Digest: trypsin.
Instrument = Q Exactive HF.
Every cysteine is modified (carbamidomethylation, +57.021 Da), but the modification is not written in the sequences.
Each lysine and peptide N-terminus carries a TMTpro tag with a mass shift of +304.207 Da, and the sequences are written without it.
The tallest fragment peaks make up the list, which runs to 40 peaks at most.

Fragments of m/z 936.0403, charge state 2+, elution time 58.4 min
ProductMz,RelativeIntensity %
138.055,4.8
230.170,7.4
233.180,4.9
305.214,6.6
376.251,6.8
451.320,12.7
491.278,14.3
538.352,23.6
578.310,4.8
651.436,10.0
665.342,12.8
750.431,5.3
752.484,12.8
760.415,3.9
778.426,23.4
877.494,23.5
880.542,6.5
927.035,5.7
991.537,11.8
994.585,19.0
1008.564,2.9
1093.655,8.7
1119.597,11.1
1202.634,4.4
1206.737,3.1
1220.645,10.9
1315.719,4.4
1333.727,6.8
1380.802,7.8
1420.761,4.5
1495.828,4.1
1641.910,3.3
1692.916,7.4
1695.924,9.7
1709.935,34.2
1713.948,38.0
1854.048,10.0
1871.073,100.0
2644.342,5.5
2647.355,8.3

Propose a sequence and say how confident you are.
ADSSLVNQTISK
Certainty: very strong, 99%
Not ruled out: none

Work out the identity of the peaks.
tag ion (305.21); b(1) (376.25); y(1) (451.32); b(2) (491.28); y(2) (538.35); b(3) (578.31); y(3) (651.44); b(4) (665.34); a(5) (750.43); y(4) (752.48); b(5)-18 (760.42); b(5) (778.43); b(6) (877.49); y(5) (880.54); prec-18^2 (927.04); b(7) (991.54); y(6) (994.59); y(7) (1093.66); b(8) (1119.60); b(9)-18 (1202.63); y(8) (1206.74); b(9) (1220.65); b(10)-18 (1315.72); b(10) (1333.73); y(10) (1380.80); b(11) (1420.76); y(11) (1495.83); prec (1871.07)

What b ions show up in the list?
b1, b2, b3, b4, b5, b6, b7, b8, b9, b10 and b11.